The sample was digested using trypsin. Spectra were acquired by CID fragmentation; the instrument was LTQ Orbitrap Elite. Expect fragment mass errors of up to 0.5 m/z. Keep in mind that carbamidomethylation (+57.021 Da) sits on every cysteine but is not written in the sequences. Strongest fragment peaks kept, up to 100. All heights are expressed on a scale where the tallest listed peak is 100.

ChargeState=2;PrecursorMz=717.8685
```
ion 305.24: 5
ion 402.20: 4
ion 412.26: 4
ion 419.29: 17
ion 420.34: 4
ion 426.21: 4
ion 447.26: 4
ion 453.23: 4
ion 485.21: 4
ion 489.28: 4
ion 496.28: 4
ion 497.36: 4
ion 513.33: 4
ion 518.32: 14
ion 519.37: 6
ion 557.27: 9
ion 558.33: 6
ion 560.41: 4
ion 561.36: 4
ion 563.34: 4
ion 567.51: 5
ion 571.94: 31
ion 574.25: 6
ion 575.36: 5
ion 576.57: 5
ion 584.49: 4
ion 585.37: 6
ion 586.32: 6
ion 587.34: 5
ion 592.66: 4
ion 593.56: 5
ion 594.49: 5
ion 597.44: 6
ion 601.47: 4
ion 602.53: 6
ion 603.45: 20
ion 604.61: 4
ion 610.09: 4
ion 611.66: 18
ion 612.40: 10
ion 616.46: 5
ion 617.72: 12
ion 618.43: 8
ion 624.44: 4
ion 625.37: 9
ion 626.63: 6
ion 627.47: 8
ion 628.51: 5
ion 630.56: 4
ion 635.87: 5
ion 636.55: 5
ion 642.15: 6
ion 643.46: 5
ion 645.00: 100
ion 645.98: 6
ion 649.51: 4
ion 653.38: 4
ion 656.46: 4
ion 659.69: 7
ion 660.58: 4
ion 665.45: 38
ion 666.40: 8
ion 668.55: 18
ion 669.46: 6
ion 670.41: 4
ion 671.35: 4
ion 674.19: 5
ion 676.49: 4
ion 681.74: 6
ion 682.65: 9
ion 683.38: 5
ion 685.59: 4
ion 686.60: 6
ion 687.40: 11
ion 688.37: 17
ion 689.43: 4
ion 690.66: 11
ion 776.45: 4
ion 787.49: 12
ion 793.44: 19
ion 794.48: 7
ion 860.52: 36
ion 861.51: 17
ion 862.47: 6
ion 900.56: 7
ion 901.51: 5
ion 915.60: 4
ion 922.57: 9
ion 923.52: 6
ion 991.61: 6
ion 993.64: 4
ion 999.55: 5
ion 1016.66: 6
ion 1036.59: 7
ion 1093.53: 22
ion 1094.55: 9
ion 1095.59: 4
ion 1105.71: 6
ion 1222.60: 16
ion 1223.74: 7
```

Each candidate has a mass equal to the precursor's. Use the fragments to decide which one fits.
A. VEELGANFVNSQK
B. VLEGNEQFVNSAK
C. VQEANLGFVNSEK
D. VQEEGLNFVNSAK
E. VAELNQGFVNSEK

B, namely VLEGNEQFVNSAK.

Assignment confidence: 99%
Explained peaks: 305.24 [y3] | 402.20 [y4-NH3] | 419.29 [y4] | 420.34 [y4 M+1] | 496.28 [b5-NH3] | 513.33 [b5] | 518.32 [y5] | 519.37 [y5 M+1] | 625.37 [b6-NH3] | 665.45 [y6] | 666.40 [y6 M+1] | 668.55 [y12²⁺] | 776.45 [y7-NH3] | 793.44 [y7] | 794.48 [y7 M+1] | 922.57 [y8] | 923.52 [y8 M+1] | 999.55 [b9-NH3] | 1016.66 [b9] | 1036.59 [y9] | 1093.53 [y10] | 1094.55 [y10 M+1] | 1222.60 [y11] | 1223.74 [y11 M+1]